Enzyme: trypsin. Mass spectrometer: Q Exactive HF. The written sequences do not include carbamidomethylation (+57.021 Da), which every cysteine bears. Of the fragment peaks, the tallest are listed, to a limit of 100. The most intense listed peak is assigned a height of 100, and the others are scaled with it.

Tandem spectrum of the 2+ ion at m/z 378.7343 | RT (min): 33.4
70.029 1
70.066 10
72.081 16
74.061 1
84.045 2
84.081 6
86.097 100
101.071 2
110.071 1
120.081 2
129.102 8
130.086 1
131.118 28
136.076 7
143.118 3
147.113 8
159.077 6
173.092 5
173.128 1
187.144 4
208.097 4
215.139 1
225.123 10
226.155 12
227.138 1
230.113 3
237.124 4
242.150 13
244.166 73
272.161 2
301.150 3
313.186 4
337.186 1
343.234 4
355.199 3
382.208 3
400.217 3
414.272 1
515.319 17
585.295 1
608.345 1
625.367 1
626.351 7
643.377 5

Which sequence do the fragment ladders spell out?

The precursor sits at m/z 378.7343 with charge 2+, so the neutral mass is 755.454 Da.

The y-ion series, read from the C-terminus, with a start of 19.018 (water plus a proton):
y1 147.113: +128.095 = K
y2 244.166: +97.053 = P
y3 343.234: +99.068 = V
y4 414.272: +71.038 = A
y5 515.319: +101.047 = T
y6 643.377: +128.058 = Q
The gap from the last y ion to the whole peptide (MH+) is 113.08, which corresponds to L/I

It matches LQTAVPK, which is 755.454 Da by calculation. The masses do not tell L from I, so that choice is not read from the ladders.

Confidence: near certain, 99%
Assignments: imm(L/I) at 86.097, y(2) at 244.166, y(5) at 515.319, imm(V) at 72.081, b(2) at 242.150, y(2)-H2O at 226.155, b(2)-NH3 at 225.123, imm(P) at 70.066, y(1) at 147.113, y(1)-H2O at 129.102, y(6)-NH3 at 626.351, imm(K-NH3) at 84.081, TA internal at 173.092, y(6) at 643.377, y(3) at 343.234, y(6)-H2O++ at 313.186, QT internal at 230.113, QTA internal at 301.150, QTAV internal at 400.217, imm(Q-NH3) at 84.045, TAV internal at 272.161, imm(Q) at 101.071, y(4) at 414.272, imm(T) at 74.061, y(1)-NH3 at 130.086, y(6)-H2O at 625.367, y(2)-NH3 at 227.138